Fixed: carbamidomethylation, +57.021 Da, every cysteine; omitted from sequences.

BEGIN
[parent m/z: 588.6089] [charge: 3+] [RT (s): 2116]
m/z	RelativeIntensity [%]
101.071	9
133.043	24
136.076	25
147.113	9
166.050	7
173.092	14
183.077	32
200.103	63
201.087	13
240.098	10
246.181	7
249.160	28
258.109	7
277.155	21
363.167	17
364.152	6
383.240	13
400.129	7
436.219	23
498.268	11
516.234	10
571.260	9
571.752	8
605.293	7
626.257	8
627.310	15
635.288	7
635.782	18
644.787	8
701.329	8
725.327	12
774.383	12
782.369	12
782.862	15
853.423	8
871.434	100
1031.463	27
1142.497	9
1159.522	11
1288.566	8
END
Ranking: {"AQYLQ[Deamidated]QCPFEDHVK": "99%"}
Monoisotopic mass: 1762.7985 Da | Share of listed intensity explained: 88% | Protein match: Albumin (ALB, P02768) | Protein positions: 52-65 | Observed mass: 1762.805 Da | Order taken from the database: A1-Q2
Peak annotations: 101.071 (imm. Q); 133.043 (imm. C(cam)); 136.076 (imm. Y); 147.113 (y1); 183.077 (b2-17); 200.103 (b2); 246.181 (y2); 249.160 (int YL-28); 258.109 (int Q[Deamidated]Q); 277.155 (int YL); 363.167 (b3); 383.240 (y3); 436.219 (y7^2); 498.268 (y4); 516.234 (y8^2); 571.260 (y9-18^2); 571.752 (y9-17^2); 605.293 (b5); 626.257 (int PFEDH); 627.310 (y5); 635.782 (y10-18^2); 644.787 (y10^2); 701.329 (y11^2); 725.327 (int PFEDHV); 774.383 (y6); 782.862 (y12^2); 853.423 (y7-18); 871.434 (y7); 1031.463 (y8); 1142.497 (y9-17); 1159.522 (y9); 1288.566 (y10)

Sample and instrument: The sample comes from Homo sapiens. Tandem mass spectra were obtained by HCD.